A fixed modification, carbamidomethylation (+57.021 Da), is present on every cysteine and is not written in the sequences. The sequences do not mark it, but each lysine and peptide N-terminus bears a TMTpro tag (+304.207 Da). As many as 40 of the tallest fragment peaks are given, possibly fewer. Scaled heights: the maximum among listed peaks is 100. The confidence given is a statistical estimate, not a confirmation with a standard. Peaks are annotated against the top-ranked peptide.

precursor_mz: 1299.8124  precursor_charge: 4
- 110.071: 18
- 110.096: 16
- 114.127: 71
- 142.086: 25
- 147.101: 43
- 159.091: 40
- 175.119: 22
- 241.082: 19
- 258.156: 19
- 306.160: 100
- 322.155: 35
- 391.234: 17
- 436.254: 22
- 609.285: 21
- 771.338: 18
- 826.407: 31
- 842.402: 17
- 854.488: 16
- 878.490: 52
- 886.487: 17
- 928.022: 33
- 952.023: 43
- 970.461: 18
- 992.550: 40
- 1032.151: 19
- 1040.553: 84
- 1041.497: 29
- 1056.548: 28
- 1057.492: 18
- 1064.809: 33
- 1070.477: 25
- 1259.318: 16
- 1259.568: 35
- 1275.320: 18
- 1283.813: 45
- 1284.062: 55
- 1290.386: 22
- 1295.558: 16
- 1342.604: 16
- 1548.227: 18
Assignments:
110.071,H immonium
159.091,W immonium
175.119,y1
306.160,y2
436.254,b1
826.407,b5
878.490,y14++
952.023,y15++
970.461,b7
1040.553,y10
1041.497,b8
1342.604,b10
Top hit: MAGFDGSAWDEEEEEPPDH(+15.99)QY(+79.97)Y(+79.97)NDFPGKEPPLGGVVDMR at M+1 (very low); alternatively MAGFDGSAWDEEEEEPPDHQY(+79.97)Y(+79.97)NDFPGKEPPLGGVVDM(+15.99)R at M+1 (very low); alternatively M(+15.99)AGFDGSAWDEEEEEPPDHQY(+79.97)Y(+79.97)NDFPGKEPPLGGVVDMR at M+1 (very low); alternatively MAGFDGSAW(+15.99)DEEEEEPPDHQY(+79.97)Y(+79.97)NDFPGKEPPLGGVVDMR at M+1 (very low)
The fragments leave the site open.
Measured neutral mass: 5195.220 Da (M+1 peak)

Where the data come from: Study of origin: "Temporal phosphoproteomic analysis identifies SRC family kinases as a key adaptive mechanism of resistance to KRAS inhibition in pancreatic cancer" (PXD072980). The sample originates from Homo sapiens. Sample conditions: strain: Panc 04.03; material: pancreatic cancer cells. Digestion protease: trypsin. The peptide ions were fragmented by HCD; the mass spectrometer was Orbitrap Exploris 480.